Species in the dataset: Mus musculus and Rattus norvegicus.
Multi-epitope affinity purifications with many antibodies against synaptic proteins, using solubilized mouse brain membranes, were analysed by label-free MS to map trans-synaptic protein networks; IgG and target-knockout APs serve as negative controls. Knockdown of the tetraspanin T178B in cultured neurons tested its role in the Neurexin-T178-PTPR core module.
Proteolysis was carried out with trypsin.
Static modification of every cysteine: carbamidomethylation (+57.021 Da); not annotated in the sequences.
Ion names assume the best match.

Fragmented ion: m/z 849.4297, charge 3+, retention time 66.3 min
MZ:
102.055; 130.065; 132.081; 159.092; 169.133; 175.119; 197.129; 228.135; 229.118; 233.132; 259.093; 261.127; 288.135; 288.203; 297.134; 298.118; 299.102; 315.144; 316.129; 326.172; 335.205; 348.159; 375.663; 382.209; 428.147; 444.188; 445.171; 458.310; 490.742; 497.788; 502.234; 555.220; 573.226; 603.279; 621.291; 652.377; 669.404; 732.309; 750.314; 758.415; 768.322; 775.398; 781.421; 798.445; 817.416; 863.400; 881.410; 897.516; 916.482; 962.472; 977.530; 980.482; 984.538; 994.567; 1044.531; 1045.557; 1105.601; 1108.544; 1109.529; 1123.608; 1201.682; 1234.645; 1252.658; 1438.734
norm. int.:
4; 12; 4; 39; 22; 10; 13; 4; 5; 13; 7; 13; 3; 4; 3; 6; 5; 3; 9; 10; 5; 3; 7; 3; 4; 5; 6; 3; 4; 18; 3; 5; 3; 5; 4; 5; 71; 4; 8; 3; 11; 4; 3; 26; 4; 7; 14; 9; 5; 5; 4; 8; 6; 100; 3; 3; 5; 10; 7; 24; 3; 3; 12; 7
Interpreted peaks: imm. E at 102.055, imm. W at 159.092, y1 at 175.119, b2-CH4SO at 197.129, int(VQ) at 228.135, int(VE) at 229.118, a2 at 233.132, int(EE) at 259.093, b2 at 261.127, int(WE-CO) at 288.135, y2 at 288.203, int(WE-H2O) at 298.118, int(QW) at 315.144, int(WE) at 316.129, int(EPV) at 326.172, y6(2+) at 335.205, b3 at 348.159, int(PNGL) at 382.209, int(QWE) at 444.188, int(WEE) at 445.171, y4 at 458.310, y9(2+) at 497.788, b5-H2O at 502.234, int(QWEE) at 573.226, b6-H2O at 603.279, b6 at 621.291, y6-NH3 at 652.377, y6 at 669.404, b7-H2O at 750.314, b7 at 768.322, y7-NH3 at 781.421, y7 at 798.445, b8-CH4SO at 817.416, b8-H2O at 863.400, b8 at 881.410, y8 at 897.516, b9-CH4SO at 916.482, b9-H2O at 962.472, b9 at 980.482, y9 at 994.567, y10-H2O at 1105.601, b10 at 1108.544, y10 at 1123.608, y11-H2O at 1234.645, y11 at 1252.658, y12 at 1438.734
Candidate: M(ox)LSATTM(ox)IVQWEEPVEPNGLIR - 99%
Monoisotopic mass: 2545.2556 Da; Mass error: +4.6 ppm; Explained intensity: 84%; Bonds covered: 16 of 21